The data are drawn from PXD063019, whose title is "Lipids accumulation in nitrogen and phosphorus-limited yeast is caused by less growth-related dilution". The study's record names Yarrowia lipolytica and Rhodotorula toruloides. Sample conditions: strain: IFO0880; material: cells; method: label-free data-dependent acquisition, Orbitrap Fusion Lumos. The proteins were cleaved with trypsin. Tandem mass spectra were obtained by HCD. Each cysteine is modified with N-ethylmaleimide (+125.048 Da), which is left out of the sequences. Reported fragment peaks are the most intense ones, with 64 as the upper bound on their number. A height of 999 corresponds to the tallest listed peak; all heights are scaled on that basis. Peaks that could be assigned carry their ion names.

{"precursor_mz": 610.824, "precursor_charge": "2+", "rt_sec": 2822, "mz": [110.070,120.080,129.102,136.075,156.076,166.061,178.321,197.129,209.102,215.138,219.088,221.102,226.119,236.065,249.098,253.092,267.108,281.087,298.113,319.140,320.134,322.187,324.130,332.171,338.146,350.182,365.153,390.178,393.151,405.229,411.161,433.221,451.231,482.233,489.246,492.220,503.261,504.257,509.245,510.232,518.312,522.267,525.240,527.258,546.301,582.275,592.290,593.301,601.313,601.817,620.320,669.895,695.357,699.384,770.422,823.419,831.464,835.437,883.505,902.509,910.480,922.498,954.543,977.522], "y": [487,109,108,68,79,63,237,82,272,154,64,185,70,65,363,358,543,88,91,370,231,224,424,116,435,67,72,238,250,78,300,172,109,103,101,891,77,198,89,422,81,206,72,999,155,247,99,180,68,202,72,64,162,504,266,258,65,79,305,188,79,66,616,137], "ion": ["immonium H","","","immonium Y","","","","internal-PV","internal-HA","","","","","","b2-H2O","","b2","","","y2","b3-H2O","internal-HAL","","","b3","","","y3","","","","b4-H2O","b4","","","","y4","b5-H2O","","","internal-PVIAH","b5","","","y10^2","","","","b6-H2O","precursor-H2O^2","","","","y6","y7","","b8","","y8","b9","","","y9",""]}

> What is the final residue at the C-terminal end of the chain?
Tyrosine, written Y.

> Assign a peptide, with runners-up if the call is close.
#1 EHALAPVIAHY, probability 0.99